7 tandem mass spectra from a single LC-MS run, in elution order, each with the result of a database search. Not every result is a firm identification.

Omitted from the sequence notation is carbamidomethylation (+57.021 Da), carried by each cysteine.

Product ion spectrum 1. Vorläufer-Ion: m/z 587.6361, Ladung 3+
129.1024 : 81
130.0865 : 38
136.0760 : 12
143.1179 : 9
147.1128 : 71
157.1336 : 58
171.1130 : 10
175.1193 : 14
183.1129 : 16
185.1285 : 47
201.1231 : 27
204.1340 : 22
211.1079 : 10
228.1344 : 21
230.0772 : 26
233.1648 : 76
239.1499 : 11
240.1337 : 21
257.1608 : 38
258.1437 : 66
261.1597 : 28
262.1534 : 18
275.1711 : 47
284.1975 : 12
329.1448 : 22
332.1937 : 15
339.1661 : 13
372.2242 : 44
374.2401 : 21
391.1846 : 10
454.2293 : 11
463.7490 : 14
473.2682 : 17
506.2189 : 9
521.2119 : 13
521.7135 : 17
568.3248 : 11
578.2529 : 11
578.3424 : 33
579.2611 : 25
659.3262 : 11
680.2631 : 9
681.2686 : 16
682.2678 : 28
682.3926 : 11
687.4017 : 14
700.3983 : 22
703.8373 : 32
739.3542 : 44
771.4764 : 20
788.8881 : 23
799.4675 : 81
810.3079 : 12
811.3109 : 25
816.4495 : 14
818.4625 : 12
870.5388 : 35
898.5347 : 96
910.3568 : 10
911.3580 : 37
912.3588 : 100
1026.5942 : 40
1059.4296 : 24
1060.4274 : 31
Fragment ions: 147.1128 is y1; 275.1711 is y2; 332.1937 is y3; 568.3248 is y5; 818.4625 is y7; 703.8373 is y13^2; 739.3542 is y14^2; 788.8881 is y15^2; 185.1285 is b2; 284.1975 is b3; 129.1024 is y1-18; 130.0865 is y1-17; 257.1608 is y2-18; 258.1437 is y2-17; 157.1336 is a2; 228.1344 is internal-VAG
Sequence: AIVAGSEDEAHLHVGQK (confidence 0.99)
Formula: C75H121N23O26 | Explained intensity: 34% | Source protein: Small multi-drug export protein (Esi_0038_0035, D8LLW4) | Organism: Ectocarpus siliculosus

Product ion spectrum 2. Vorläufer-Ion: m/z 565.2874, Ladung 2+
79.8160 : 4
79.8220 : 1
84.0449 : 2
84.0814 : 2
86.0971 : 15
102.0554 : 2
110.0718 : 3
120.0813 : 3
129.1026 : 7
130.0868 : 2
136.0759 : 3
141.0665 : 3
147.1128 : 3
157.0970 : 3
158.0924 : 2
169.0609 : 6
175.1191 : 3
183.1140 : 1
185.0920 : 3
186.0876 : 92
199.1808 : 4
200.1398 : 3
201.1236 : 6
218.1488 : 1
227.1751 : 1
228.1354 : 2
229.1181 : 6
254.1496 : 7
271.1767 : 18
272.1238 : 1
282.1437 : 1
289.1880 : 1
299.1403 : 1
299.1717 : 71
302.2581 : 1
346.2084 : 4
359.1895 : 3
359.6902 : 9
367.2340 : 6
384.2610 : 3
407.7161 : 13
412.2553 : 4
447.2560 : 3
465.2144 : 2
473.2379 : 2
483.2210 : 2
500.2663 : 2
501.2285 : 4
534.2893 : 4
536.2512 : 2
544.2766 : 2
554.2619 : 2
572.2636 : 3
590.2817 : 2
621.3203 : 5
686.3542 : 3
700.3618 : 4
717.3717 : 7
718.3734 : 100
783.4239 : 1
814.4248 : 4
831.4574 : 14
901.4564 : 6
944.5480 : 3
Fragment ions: 175.1191 is y1; 717.3717 is y6; 359.1895 is y6^2; 814.4248 is y7; 407.7161 is y7^2; 901.4564 is y8; 229.1181 is b2; 158.0924 is y1-17; 201.1236 is a2; 84.0449 is imm E-18; 86.0971 is imm L/I; 102.0554 is imm E
Sequence: VESPPLCTAR (confidence 0.90)
Formula: C47H80N14O16S | Explained intensity: 13% | Source protein: Carotenoid oxygenase (Esi_0023_0168, D8LJ08) | Organism: Ectocarpus siliculosus

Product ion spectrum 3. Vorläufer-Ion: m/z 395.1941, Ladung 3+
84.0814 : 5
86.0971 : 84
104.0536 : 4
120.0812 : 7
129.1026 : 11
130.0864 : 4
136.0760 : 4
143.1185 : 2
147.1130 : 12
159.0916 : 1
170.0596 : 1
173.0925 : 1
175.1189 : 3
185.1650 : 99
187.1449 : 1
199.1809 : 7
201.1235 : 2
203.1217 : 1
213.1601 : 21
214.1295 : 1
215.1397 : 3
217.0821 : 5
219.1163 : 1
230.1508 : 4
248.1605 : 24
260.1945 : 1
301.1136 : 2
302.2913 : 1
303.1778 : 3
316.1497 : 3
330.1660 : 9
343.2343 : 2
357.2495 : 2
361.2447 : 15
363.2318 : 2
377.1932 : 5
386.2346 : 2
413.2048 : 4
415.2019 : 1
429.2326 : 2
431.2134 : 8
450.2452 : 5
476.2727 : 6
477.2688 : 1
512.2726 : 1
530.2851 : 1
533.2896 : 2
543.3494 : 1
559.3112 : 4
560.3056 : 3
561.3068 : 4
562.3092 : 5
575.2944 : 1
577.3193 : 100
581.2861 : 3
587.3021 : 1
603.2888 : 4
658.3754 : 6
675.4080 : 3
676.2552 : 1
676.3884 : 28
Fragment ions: 175.1189 is y1; 303.1778 is y2; 450.2452 is y3; 581.2861 is y4; 214.1295 is b2; 377.1932 is b3; 603.2888 is b5; 575.2944 is a5; 104.0536 is imm M; 120.0812 is imm F; 136.0760 is imm Y
Sequence: GRYPEMFQR (confidence 0.90)
Formula: C52H78N16O14S | Explained intensity: 7% | Source protein: Uncharacterized protein (Esi_0220_0027, D8LIN0) | Organism: Ectocarpus siliculosus
Likely co-fragmented peptide: LVTDLTK/2 at m/z 395.24, with 147.1130 is y1; 213.1601 is b2; 248.1605 is y2; 361.2447 is y3; 429.2326 is b4; 476.2727 is y4; 577.3193 is y5; 676.3884 is y6

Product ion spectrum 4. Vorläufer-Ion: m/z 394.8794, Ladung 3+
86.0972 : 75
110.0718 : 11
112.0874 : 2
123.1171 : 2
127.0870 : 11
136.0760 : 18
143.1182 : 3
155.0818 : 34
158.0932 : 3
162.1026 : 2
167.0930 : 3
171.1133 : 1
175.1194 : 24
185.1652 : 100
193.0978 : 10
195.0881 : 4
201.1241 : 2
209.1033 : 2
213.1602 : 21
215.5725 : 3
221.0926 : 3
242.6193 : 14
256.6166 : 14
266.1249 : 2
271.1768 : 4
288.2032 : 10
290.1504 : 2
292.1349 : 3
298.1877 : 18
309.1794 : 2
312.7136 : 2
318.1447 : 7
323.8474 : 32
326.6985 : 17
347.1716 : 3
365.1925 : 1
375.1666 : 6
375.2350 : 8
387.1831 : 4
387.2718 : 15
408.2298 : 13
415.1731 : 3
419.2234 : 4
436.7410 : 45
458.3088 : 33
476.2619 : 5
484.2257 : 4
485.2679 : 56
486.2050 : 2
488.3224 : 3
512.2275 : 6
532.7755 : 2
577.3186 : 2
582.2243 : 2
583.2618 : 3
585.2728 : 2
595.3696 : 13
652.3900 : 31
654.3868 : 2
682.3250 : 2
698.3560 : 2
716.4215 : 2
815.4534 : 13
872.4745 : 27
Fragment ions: 175.1194 is y1; 288.2032 is y2; 375.2350 is y3; 488.3224 is y4; 716.4215 is y6; 582.2243 is b5; 158.0932 is y1-17; 271.1768 is y2-17; 532.7755 is y9-17^2; 86.0972 is imm L/I; 110.0718 is imm H; 112.0874 is imm R-17
Sequence: TNNHDLLSLR (confidence 0.99)
Formula: C49H83N17O17 | Explained intensity: 19% | Source protein: L-type lectin-like domain-containing protein (Esi_0025_0050, D7FTE2) | Organism: Ectocarpus siliculosus

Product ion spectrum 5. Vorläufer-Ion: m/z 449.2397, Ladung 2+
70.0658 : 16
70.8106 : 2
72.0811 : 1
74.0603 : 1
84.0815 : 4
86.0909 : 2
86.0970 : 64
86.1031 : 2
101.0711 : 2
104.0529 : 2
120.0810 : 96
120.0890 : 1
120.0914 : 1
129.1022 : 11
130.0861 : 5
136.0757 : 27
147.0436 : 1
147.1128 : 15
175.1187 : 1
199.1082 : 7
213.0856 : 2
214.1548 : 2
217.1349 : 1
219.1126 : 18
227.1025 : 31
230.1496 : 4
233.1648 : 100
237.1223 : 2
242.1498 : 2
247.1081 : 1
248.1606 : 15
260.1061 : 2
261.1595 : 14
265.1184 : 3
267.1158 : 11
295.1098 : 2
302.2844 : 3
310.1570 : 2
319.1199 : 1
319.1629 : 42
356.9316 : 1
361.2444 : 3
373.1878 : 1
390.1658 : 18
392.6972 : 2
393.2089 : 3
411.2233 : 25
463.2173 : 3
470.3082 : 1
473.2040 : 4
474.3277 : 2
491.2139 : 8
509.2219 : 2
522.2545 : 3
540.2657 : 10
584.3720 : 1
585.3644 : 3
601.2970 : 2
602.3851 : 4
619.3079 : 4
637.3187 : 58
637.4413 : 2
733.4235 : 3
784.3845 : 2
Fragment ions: 147.1128 is y1; 248.1606 is y2; 411.2233 is y3; 540.2657 is y4; 637.3187 is y5; 319.1629 is y5^2; 784.3845 is y6; 392.6972 is y6^2; 261.1595 is b2; 129.1022 is y1-18; 130.0861 is y1-17; 230.1496 is y2-18; 393.2089 is y3-18; 522.2545 is y4-18; 619.3079 is y5-18; 310.1570 is y5-18^2; 233.1648 is a2; 199.1082 is internal-PE-28; 227.1025 is internal-PE; 237.1223 is internal-YT-28; 247.1081 is internal-YT-18; 265.1184 is internal-YT; 390.1658 is internal-PEY; 491.2139 is internal-PEYT; 70.0658 is imm P; 74.0603 is imm T; 84.0815 is imm K-17; 86.0970 is imm L/I; 120.0810 is imm F; 136.0757 is imm Y
Sequence: LFPEYTK (confidence 0.99)
Formula: C44H64N8O12 | Explained intensity: 86% | Source protein: protein disulfide-isomerase (Pdi5, D8LG24) | Organism: Ectocarpus siliculosus
Likely co-fragmented peptide: YMQILTK/2 at m/z 448.75, with 295.1098 is b2; 361.2444 is y3; 474.3277 is y4; 602.3851 is y5; 733.4235 is y6

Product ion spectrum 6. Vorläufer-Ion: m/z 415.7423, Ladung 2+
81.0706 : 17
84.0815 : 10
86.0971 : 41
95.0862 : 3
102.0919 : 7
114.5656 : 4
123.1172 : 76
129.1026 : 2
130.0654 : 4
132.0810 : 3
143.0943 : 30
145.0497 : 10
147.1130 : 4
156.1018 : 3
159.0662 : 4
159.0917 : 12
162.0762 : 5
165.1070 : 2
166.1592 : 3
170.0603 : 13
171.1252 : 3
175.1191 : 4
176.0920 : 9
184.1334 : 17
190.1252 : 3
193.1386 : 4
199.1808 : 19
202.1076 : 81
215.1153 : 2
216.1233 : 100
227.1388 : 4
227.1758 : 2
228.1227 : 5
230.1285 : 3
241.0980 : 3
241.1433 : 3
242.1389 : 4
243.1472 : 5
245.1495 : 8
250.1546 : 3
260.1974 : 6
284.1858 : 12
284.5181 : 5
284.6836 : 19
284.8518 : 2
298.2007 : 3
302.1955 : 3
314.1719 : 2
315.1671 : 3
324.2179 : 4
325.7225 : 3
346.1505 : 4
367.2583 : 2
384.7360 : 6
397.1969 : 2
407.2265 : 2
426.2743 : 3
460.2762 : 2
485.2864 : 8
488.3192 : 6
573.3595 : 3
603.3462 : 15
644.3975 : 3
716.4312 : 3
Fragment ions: 147.1130 is y1; 260.1974 is y2; 460.2762 is y4; 573.3595 is y5; 644.3975 is y6; 129.1026 is y1-18; 230.1285 is a2; 407.2265 is precursor-17^2; 84.0815 is imm K-17; 86.0971 is imm L/I; 159.0917 is imm W
Sequence: WALAELK (confidence 0.90)
Formula: C40H63N9O10 | Explained intensity: 13% | Source protein: Light harvesting complex protein (LHCP33, D8LKC5) | Organism: Ectocarpus siliculosus

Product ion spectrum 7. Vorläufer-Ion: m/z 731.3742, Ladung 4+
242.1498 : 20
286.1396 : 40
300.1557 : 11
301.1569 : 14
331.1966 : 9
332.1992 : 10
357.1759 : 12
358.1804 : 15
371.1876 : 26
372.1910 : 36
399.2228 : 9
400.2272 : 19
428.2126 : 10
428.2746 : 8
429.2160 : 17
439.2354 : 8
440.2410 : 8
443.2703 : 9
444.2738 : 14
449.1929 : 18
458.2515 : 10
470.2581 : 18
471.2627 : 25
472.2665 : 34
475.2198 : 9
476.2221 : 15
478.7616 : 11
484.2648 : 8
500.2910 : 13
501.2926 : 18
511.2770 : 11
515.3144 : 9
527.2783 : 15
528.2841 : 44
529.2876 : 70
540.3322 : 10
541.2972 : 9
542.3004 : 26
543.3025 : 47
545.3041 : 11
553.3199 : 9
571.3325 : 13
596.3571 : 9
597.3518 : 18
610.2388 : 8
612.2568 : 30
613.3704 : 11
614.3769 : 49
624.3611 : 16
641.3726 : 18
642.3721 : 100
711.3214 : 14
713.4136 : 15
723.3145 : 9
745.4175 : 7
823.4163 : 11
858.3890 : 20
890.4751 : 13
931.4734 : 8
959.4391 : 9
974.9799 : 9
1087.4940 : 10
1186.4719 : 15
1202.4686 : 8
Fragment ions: 545.3041 is y5; 745.4175 is y7; 478.7616 is y9^2; 890.4751 is b8; 823.4163 is b15^2; 528.2841 is y5-17; 931.4734 is b17-18^2; 974.9799 is b18-18^2
Sequence: RFTSLGIDVYIGHGEFSSPNTVQVNGK (confidence 0.60)

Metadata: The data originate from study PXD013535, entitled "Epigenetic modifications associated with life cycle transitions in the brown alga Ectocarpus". Species: Ectocarpus siliculosus. Sample details: strain: Ec32; material: histones from isolated nuclei; extract: acid-extracted histones, SDS-PAGE gel band, protease digest. Peptides were produced with trypsin as the protease. Peptides were fragmented with HCD and the spectra were recorded on Q Exactive HF-X.